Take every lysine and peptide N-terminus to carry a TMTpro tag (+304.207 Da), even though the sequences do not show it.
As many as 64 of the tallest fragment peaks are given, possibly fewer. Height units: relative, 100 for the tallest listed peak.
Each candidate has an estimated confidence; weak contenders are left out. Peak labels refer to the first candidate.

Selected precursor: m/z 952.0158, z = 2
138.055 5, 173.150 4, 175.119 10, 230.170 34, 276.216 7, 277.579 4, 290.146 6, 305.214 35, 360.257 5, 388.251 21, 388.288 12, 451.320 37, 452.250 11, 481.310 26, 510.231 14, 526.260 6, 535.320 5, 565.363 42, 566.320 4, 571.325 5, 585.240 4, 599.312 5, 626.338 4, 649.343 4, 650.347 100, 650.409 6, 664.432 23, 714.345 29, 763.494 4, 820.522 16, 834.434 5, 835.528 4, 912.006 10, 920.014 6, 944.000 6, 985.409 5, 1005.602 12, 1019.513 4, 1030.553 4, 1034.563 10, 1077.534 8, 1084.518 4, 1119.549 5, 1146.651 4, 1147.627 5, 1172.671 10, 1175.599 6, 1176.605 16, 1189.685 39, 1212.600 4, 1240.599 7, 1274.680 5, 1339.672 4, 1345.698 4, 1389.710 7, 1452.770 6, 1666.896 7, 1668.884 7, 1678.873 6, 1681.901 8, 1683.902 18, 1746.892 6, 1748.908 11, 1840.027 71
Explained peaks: 451.320 is y1 | 565.363 is y2 | 664.432 is y3 | 763.494 is y4 | 820.522 is y5 | 1005.602 is y7 | 1189.685 is y9 | 452.250 is b1 | 599.312 is b2 | 714.345 is b3 | 535.320 is b2-CH4SO | 650.347 is b3-CH4SO | 834.434 is b5-CH4SO | 1019.513 is b7-CH4SO | 1175.599 is b9-CH4SO | 571.325 is a2 | 920.014 is parent-CH4SO++ | 526.260 is internal-PSGQGV | 305.214 is tag ion
Leading candidate: M[Oxidation]FDPSGQGVVNK, 0.99
Chemical formula: C71[13C]14H137N17[15N]4O25S
Monoisotopic mass: 1902.0166 Da
Share of listed intensity explained: 47%
Bonds covered: 9 of 11
Source protein: Myosin regulatory light chain 2, atrial isoform (Myl7, Q9QVP4)
Stretches of unproven order: P4-S5, G6-Q7

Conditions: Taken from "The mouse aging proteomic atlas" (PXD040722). Biological source: Mus musculus. Sample details: strain: C57BL/6J; genotype: wild type; mixed in run: ages 6, 15, 24 and 30 months. Enzyme used for proteolysis: trypsin. Measured on Orbitrap Fusion Lumos.